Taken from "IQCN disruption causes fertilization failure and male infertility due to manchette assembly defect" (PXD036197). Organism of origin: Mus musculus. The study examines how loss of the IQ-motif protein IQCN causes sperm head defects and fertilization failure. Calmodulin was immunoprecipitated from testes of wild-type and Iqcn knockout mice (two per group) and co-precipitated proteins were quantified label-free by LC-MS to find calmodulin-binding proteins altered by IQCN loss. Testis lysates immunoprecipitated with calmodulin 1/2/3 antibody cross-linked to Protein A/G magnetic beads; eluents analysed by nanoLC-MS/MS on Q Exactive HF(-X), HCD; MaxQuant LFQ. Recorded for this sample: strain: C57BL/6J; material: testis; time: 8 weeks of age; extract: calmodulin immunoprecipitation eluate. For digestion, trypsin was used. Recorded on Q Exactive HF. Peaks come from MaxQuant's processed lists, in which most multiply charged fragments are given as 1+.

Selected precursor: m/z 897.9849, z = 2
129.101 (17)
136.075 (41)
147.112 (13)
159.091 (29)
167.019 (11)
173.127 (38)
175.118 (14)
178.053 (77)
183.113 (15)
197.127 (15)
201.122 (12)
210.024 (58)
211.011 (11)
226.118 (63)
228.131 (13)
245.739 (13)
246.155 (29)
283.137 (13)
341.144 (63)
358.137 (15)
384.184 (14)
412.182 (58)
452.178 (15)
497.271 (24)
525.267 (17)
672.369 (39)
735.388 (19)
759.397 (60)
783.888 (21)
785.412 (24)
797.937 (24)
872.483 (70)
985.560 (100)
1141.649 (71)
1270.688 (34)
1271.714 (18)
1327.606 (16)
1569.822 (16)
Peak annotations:
175.118,y1
246.155,y2
672.369,y6
759.397,y7
872.483,y8
985.560,y9
1141.649,y11
1270.688,y12
1569.822,y15
785.412,y15^2
226.118,b2
341.144,b3
412.182,b4
525.267,b5
384.184,a4
497.271,a5
173.127,int(LS-CO)
183.113,int(LS-H2O)
201.122,int(LS)
Best match: PQDALEGVILSPSLEAR
Est. probability: 99%
Modifications: none
Monoisotopic mass: 1793.9523 Da
Mass error: +1.6 ppm
Explained intensity: 63%
Cleavages seen: 11 of 16
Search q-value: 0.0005
Protein's organism: Mus musculus